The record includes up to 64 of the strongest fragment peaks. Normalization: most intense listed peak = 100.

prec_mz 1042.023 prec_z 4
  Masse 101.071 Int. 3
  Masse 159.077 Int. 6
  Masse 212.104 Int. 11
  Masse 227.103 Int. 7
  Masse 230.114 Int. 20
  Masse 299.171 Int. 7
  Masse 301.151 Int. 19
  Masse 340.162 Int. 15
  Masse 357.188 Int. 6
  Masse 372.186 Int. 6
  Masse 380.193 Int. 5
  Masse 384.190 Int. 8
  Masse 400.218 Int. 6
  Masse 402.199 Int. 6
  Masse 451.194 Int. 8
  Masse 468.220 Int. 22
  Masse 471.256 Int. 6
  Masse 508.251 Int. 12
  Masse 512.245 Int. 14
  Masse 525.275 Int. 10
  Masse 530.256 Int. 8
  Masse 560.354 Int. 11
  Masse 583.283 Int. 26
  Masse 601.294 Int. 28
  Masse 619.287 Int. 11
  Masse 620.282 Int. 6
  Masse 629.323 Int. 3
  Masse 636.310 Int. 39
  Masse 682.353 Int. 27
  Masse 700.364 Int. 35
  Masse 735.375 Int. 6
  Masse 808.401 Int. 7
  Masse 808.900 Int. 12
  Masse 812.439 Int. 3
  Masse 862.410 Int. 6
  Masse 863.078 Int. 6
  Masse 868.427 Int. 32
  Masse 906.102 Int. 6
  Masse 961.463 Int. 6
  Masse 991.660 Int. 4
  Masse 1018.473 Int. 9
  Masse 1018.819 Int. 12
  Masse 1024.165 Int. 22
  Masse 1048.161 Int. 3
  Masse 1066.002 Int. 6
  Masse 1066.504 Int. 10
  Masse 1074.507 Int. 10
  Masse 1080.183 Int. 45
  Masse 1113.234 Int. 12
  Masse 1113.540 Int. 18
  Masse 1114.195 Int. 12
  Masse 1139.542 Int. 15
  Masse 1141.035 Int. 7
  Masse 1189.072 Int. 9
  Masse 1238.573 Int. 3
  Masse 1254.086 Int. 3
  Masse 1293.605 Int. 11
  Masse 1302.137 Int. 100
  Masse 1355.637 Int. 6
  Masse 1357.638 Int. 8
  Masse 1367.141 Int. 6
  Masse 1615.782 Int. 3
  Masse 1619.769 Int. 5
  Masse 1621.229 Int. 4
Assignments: y21++ 1302.14, y27+++ 1080.18, int(PAPNQQ) 636.31, y21+++ 868.43, int(PNQQ) 468.22, y25+++ 1024.17, int(SAA) 230.11, int(ATQ) 301.15, int(PNQ) 340.16, y18++ 1139.54, y13++ 13C 808.90, int(PAPNQ) 508.25, int(SAA-H2O) 212.10, y21-NH3++ 1293.61, y5+ 560.35, y17++ 13C 1066.50, y19++ 1189.07, y22-NH3++ 1357.64, y13++ 808.40, int(QAV) 299.17, int(AATQ) 372.19, y11+ 1355.64, y17++ 1066.00, int(TQAV) 400.22, y27++ 1619.77, int(PAPN) 380.19, y7+ 812.44, y13+ 1615.78, Imm-Q 101.07
Hits: {"LLSAAATQAVPAPNQQPEVFC(+57.02)NQIFINNEWHDAVSRK selected as M+1": "medium", "LLSAAATQ(+0.98)AVPAPNQQPEVFC(+57.02)NQIFINNEWHDAVSRK": "very low"}
Precursor neutral mass: 4164.063 Da (M+1 peak)

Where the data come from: The sample was prepared from Homo sapiens. Proteomic profiling of purified human hepatocytes and the HepG2 hepatoma cell line. Runs appear to include lysate (L) and trypsin-digest (T) preparations across several sample batches. Conditions of this sample: method: Q Exactive, LC-MS/MS. Protein digestion was performed with trypsin. The technique used to fragment the peptides was HCD.